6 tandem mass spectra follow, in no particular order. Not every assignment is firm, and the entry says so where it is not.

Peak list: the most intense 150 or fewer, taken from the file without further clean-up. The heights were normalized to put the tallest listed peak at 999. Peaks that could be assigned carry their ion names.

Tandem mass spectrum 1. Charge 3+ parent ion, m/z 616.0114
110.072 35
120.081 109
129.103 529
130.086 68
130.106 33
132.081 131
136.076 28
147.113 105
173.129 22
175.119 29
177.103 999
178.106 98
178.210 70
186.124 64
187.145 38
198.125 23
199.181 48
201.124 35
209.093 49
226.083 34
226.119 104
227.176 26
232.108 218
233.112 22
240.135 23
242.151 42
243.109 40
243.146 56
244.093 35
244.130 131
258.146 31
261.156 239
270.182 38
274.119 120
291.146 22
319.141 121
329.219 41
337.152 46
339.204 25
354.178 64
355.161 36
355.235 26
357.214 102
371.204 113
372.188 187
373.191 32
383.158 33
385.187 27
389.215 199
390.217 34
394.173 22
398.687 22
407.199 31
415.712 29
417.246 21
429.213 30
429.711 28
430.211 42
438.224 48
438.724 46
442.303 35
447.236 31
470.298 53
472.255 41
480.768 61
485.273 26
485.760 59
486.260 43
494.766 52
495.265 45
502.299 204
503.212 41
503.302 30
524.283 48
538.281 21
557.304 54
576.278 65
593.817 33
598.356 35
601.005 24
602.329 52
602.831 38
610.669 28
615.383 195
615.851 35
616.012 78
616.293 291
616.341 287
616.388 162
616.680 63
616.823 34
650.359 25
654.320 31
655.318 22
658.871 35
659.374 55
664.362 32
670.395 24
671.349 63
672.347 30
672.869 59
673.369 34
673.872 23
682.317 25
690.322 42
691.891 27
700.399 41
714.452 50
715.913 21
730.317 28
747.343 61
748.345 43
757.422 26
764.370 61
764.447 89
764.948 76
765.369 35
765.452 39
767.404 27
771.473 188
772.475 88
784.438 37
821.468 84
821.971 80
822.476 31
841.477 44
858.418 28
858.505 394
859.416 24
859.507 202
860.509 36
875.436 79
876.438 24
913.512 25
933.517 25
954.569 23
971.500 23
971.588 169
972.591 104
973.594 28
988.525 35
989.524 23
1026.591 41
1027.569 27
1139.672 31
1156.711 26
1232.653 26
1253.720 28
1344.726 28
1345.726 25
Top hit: none found

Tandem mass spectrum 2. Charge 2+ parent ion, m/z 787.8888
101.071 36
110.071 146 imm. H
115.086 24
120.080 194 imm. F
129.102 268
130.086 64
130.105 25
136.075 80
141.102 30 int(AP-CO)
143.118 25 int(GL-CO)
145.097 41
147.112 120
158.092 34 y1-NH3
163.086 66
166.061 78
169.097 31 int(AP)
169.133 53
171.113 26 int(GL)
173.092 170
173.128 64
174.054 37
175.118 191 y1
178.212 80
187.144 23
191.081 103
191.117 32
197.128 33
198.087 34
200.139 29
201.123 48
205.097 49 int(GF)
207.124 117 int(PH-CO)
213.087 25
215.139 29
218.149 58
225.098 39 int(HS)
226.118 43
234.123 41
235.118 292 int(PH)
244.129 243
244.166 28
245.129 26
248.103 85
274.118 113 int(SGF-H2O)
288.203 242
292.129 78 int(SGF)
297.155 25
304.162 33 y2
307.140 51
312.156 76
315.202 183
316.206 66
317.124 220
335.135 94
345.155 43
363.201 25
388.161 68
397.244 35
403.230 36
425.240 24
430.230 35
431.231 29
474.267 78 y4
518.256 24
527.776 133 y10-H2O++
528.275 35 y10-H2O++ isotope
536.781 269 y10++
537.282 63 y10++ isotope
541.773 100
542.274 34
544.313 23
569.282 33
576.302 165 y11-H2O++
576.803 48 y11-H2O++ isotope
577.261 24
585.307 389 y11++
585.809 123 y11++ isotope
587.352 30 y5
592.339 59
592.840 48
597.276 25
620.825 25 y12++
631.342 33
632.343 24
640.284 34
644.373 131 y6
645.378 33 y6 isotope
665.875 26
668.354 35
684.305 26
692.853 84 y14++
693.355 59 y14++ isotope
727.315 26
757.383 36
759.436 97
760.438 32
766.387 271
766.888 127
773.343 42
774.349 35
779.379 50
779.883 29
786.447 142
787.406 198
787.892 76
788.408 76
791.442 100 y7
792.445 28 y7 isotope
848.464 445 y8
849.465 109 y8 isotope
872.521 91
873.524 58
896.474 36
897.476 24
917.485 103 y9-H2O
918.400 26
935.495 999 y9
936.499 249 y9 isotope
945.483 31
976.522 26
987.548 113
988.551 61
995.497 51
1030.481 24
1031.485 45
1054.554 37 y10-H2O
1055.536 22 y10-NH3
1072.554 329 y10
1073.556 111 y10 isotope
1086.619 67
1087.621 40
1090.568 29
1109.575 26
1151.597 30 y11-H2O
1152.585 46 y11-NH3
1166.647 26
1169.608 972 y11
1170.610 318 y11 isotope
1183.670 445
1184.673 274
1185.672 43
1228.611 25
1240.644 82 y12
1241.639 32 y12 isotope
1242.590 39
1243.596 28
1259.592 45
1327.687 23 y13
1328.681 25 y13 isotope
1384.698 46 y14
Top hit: (ac)-FGSAPHSGFGLGLER selected as M+1
Match confidence: 99%

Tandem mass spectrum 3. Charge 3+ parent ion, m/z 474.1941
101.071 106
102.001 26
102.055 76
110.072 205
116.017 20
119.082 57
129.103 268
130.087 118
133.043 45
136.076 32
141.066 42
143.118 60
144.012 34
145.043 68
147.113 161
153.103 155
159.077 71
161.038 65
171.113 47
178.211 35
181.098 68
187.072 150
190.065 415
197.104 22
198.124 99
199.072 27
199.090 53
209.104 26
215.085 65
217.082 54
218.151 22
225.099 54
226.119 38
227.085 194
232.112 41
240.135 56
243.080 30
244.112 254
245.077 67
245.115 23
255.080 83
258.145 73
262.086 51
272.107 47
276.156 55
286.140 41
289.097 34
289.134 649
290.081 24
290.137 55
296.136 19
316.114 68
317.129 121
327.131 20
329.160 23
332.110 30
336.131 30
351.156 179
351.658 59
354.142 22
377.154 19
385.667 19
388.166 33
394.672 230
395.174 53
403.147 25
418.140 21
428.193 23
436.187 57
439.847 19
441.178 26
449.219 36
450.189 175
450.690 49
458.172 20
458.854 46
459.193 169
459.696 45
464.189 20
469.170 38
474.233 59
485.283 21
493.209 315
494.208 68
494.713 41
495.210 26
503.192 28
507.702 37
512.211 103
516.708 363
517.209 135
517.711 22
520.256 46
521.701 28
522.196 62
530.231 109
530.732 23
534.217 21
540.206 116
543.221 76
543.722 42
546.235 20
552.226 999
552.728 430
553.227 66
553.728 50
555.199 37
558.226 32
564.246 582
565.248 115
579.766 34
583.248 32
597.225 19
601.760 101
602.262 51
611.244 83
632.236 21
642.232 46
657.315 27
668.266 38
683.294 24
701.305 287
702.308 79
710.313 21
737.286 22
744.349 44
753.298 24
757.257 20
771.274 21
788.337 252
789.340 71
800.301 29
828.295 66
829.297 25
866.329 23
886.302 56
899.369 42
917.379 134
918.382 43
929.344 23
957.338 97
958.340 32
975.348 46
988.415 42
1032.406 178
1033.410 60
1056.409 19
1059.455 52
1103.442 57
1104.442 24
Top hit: no peptide assigned

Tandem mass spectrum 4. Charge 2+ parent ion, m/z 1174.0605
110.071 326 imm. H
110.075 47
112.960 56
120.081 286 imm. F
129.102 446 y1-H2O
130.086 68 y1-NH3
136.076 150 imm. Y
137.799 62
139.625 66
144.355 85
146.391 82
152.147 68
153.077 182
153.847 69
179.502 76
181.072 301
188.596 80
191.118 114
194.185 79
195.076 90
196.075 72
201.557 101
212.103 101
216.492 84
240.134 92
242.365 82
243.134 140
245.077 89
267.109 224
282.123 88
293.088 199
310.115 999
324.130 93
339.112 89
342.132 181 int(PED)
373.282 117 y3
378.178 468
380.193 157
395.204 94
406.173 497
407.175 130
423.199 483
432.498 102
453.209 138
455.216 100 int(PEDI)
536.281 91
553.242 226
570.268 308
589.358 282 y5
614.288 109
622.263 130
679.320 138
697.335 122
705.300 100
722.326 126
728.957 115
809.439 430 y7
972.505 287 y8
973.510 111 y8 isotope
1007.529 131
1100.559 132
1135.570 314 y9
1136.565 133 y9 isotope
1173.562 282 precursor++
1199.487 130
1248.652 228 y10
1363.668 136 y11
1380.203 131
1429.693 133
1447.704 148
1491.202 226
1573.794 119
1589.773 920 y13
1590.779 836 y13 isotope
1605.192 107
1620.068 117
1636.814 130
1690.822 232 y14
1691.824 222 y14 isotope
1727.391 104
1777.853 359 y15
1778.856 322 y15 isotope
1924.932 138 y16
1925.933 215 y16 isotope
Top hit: (ac)-HELFSTPEDIYYGYSELLK selected as M+1
Match confidence: 99%

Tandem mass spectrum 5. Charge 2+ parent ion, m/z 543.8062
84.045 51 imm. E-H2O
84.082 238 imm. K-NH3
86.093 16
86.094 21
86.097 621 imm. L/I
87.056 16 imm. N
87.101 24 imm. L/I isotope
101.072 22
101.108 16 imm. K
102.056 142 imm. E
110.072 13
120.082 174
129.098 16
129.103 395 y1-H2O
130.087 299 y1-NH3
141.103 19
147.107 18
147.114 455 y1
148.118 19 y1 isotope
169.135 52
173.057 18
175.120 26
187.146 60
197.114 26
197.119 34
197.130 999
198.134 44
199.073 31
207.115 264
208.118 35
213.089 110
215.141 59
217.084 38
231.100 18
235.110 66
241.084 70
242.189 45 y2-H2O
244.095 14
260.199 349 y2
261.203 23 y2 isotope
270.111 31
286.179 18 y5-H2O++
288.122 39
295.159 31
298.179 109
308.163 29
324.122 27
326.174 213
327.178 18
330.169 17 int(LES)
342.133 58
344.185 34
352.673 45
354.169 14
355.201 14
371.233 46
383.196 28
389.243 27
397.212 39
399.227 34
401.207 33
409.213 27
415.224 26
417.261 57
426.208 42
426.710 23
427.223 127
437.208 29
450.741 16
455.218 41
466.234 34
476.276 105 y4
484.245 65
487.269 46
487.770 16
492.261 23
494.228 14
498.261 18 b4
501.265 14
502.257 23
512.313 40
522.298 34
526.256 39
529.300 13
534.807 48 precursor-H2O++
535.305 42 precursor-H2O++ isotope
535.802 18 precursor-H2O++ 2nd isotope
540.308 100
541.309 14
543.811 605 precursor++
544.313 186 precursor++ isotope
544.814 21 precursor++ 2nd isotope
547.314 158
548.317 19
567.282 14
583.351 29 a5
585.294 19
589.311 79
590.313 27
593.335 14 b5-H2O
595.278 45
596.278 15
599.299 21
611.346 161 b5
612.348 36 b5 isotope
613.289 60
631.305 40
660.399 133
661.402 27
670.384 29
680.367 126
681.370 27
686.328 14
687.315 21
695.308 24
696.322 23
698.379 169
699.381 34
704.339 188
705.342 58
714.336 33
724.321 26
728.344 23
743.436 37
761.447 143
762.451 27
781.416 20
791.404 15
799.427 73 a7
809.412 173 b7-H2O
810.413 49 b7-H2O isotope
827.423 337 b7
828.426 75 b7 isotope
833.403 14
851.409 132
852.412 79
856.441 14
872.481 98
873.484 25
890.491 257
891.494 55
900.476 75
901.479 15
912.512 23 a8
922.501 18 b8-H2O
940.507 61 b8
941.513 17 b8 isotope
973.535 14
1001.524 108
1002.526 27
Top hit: (ac)-KNVNLESLK
Match confidence: 80%
Could also be: (ac)-KNVNLSELK (prob. 10%)

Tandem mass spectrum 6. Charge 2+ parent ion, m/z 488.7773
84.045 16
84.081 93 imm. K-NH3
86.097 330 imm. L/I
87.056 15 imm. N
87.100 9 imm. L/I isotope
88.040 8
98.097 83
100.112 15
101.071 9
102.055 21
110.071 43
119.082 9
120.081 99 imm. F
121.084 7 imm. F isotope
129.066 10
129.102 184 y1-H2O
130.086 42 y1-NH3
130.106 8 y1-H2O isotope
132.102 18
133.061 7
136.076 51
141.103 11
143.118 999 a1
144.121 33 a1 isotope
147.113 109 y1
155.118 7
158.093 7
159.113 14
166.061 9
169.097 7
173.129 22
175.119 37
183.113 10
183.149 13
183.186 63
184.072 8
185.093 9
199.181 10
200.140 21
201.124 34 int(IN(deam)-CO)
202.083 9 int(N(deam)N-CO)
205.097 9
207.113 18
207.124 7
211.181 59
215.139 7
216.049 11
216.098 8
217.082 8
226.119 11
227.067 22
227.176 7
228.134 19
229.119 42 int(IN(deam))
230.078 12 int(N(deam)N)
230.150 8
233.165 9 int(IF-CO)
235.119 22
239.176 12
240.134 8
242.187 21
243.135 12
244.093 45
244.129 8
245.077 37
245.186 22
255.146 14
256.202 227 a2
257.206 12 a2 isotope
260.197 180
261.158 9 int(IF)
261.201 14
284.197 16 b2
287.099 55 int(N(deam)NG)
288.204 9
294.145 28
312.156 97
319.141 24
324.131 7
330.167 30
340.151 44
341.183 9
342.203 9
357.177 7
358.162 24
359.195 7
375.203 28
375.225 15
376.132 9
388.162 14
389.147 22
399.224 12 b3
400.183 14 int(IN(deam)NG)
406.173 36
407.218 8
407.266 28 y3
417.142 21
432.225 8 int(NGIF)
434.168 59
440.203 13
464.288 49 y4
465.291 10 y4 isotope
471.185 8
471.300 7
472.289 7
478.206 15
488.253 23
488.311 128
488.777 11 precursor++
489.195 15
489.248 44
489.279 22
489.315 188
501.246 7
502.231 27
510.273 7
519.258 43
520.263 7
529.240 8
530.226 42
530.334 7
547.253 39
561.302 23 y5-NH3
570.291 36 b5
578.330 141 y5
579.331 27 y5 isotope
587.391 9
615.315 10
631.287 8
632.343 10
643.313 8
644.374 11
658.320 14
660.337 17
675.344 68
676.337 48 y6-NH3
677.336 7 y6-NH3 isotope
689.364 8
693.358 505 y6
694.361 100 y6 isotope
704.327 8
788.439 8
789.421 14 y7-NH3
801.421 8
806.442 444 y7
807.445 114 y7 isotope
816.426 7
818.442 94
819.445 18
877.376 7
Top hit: (ac)-KIN(deam)NGIFK
Match confidence: 45%
Could also be: (ac)-KN(deam)INGIFK (prob. 25%); other (prob. 30%)

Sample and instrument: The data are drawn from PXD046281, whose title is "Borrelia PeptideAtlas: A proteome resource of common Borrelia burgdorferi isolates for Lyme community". Organism of origin: Borreliella burgdorferi.